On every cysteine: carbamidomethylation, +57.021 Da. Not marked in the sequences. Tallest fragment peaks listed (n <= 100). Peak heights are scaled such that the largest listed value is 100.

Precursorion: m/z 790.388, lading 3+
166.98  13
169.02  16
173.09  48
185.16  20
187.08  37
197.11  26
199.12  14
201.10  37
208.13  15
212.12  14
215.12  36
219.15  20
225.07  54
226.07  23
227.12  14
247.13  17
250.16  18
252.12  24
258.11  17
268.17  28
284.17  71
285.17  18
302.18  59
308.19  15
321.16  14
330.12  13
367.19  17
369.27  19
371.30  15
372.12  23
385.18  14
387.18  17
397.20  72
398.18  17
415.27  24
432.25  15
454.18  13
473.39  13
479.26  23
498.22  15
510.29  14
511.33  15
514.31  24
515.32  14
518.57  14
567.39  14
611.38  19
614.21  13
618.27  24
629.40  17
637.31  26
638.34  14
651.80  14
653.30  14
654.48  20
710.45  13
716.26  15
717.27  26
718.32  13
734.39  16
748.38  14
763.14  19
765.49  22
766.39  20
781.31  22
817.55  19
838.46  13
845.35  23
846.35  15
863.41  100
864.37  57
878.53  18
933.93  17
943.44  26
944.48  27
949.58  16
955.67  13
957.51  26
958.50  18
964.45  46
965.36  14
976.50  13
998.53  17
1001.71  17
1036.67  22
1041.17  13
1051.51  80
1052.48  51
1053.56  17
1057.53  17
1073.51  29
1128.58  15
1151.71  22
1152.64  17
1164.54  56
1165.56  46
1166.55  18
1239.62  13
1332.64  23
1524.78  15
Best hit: SHM(ox)MDVQGSTQDSAIK(+8)DFVLK(+8) (prob. 80%); SHMM(ox)DVQGSTQDSAIK(+8)DFVLK(+8) (prob. 15%)
These differ only in where the modification sits.
Annotation, taking the likeliest candidate: a2 197.11 | b2 225.07 | y2-H2O 250.16 | b4 2+ 252.12 | y2 268.17 | y3 367.19 | b3 372.12 | y4 514.31 | y5-H2O 611.38 | b5 618.27 | y5 629.40 | b6 717.27 | b6 isotope 718.32 | y13 2+ 734.39 | y6-NH3 748.38 | y14 2+ 763.14 | y6 765.49 | b7 845.35 | b7 isotope 846.35 | y7 878.53 | y17 2+ 933.93 | y8 949.58 | y9 1036.67 | b19 2+ 1051.51 | y10 1151.71 | y10 isotope 1152.64 | y14 1524.78

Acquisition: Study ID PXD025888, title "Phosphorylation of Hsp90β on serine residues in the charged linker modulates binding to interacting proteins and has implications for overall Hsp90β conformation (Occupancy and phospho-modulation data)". Taxon: Homo sapiens. The peptides were measured on Orbitrap Fusion. Fragment masses are of low resolution, good to about 0.5 m/z.